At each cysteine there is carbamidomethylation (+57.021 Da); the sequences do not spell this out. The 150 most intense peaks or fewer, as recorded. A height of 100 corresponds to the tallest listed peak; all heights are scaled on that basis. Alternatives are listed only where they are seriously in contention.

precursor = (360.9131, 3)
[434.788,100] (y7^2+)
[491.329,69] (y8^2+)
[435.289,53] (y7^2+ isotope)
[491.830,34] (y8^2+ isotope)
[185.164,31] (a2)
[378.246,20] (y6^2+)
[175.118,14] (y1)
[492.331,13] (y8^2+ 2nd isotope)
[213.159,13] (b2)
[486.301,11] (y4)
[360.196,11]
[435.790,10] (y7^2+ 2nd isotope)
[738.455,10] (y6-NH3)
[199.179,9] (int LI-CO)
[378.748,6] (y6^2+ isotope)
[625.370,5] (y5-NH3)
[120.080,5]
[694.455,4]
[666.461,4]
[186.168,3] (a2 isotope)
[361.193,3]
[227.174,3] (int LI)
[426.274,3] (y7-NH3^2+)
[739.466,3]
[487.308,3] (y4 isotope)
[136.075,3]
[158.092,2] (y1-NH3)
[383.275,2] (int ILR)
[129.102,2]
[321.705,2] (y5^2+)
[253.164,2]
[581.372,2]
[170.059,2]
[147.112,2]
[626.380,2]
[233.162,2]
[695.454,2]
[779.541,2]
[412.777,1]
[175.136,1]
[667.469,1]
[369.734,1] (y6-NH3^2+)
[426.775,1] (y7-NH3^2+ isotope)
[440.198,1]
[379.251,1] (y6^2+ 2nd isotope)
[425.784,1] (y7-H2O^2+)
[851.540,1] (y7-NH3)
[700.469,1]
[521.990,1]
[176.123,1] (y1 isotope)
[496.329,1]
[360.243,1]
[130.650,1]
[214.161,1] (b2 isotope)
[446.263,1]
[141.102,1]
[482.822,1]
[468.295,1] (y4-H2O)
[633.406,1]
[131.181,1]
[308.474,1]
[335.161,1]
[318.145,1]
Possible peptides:
  VLILRPTIR	99%
Mods: none
Molecular formula: C50H93N15O11
Theoretical neutral mass: 1079.7179 Da
Precursor mass error: -0.4 ppm
Matched intensity: 87%
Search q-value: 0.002
Taxon: Caenorhabditis elegans
Order not fixed by the main ion series: P6-I8

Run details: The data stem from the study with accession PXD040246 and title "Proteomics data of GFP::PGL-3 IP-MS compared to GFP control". Origin (species): Caenorhabditis elegans. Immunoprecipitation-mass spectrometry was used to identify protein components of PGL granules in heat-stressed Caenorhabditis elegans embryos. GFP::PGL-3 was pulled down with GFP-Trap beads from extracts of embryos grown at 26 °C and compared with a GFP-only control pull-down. Conditions of this sample: material: embryos; treatment: heat stress (26 °C); extract: GFP-Trap immunoprecipitation. Peptides were generated by digestion with trypsin. Peptides were fragmented with HCD and the spectra were recorded on Orbitrap Exploris 480.